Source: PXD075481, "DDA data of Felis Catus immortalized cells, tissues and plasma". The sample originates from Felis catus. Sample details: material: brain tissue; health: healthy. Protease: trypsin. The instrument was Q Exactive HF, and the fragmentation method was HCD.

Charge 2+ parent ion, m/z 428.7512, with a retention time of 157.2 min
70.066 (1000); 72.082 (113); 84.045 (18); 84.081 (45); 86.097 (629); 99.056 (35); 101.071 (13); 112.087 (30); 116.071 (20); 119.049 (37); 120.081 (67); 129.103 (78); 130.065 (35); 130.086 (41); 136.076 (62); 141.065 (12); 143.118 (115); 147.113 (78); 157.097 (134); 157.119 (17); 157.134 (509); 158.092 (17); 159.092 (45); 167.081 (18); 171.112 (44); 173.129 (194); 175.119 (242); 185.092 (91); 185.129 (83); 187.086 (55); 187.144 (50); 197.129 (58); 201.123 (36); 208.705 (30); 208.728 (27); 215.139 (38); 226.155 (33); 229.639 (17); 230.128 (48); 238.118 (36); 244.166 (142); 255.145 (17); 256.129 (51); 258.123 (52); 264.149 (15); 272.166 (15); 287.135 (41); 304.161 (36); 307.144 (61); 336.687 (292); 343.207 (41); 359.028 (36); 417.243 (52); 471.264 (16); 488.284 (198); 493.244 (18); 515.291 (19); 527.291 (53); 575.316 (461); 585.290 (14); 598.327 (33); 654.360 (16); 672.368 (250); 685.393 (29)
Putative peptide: ALPSAIER
Match probability: 99%
Runners-up: none in contention
Modified residues: none; Molecular formula: C37H65N11O12; Intensity explained: 68%
Peak identities: imm. P at 70.066 | imm. E-H2O at 84.045 | imm. L/I at 86.097 | imm. R-NH3 at 112.087 | internal PS-CO at 157.097 | a2 at 157.134 | y1-NH3 at 158.092 | internal PS-H2O at 167.081 | y1 at 175.119 | internal PS at 185.092 | b2 at 185.129 | internal PSA-H2O at 238.118 | internal PSA at 256.129 | y2-NH3 at 287.135 | y2 at 304.161 | y6++ at 336.687 | y3 at 417.243 | y4 at 488.284 | y5 at 575.316 | y6-H2O at 654.360 | y6 at 672.368